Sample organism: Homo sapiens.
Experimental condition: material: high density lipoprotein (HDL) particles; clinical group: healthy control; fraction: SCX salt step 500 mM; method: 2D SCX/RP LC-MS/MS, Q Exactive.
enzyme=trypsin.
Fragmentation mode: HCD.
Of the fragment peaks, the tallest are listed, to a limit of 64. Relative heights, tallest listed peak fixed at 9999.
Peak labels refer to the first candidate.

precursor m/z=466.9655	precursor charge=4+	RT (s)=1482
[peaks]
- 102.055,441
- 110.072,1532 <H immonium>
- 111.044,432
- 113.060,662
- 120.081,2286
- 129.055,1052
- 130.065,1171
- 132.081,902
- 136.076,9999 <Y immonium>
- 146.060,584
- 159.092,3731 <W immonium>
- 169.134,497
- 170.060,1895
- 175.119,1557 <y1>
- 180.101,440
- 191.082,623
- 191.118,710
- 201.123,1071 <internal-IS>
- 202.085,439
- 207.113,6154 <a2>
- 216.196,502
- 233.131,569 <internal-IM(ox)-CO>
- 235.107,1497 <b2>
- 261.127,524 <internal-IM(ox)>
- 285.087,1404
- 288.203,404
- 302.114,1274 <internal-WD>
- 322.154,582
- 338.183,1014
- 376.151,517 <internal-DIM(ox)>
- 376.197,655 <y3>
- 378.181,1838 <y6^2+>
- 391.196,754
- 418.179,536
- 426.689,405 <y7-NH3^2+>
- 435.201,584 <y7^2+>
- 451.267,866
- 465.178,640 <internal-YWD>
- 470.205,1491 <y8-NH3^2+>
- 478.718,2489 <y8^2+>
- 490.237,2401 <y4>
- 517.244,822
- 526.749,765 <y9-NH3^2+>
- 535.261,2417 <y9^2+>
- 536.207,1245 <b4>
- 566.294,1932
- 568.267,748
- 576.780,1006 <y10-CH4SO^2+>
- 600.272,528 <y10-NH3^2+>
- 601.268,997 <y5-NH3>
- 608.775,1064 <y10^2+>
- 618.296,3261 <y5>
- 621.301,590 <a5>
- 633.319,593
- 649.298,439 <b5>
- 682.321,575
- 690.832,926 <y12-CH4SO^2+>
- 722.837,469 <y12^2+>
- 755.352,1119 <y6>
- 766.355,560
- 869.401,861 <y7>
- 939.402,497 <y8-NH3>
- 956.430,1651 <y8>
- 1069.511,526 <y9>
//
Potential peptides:
1. AYWDIM(ox)ISNHQNSNR: secure, 99%
Mods: oxidation on M6
Formula: C79H117N25O26S
Theoretical neutral mass: 1863.8322 Da
Error: +0.4 ppm
Intensity explained: 71%
Bond coverage: 12 of 14
Protein match: Serum amyloid A-4 protein (SAA4, P35542)
Precursor neutral mass: 1863.833 Da
Order not fixed by the main ion series: A1-Y2, S13-N14